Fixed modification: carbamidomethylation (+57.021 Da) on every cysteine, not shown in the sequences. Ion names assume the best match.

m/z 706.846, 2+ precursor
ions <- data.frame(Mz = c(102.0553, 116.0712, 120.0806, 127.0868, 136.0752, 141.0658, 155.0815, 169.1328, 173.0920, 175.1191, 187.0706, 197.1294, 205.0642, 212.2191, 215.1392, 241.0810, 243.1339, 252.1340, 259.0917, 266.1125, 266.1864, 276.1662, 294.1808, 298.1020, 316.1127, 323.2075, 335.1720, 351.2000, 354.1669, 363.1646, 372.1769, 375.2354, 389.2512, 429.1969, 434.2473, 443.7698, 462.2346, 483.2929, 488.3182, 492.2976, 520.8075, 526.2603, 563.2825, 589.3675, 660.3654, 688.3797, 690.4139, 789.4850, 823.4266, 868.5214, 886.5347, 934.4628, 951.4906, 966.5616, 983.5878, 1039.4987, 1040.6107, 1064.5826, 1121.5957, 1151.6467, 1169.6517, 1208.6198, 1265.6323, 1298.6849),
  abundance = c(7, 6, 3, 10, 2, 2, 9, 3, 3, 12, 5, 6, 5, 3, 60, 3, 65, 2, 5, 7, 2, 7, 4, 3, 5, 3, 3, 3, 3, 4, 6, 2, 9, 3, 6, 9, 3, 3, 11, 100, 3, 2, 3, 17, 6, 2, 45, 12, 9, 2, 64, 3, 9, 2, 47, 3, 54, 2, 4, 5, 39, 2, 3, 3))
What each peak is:
175.1191,y1 +R
375.2354,y3 +SL
488.3182,y4 +I
660.3654,y6 +GD
823.4266,y7 +Y
951.4906,y8 +Q
1064.5826,y9 +I
1121.5957,y10 +G
1208.6198,y11 +S
1265.6323,y12 +G
205.0642,b2 +M[Oxidation]G
934.4628,y8-NH3
141.0658,b2-CH4SO
526.2603,b6-CH4SO
136.0752,imm. Y
Best match: M[Oxidation]GSGIQYGDISLR
Posterior probability: 0.90
Next best: nothing close
Modified residues: oxidation on M1; Calculated mass: 1411.6766 Da; Neutral mass: 1411.677 Da; Residues the ladder does not order: G8-D9, S11-L12
Likely interfering peptide: LEEGPPVTTVLTR, charge 2, m/z 706.39; its peaks: b2 243.1339, y2 276.1662, b3 372.1769, y3 389.2512, b4 429.1969, y5 589.3675, y6 690.4139, y7 789.4850, y8 886.5347, y9 983.5878, y10 1040.6107, y11 1169.6517

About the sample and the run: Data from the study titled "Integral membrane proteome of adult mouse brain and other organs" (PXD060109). Source species: Mus musculus. Experimental condition: genotype: wild type; material: forebrain; extract: integral membrane fraction (carbonate-extracted); time: adult. The digestion used trypsin.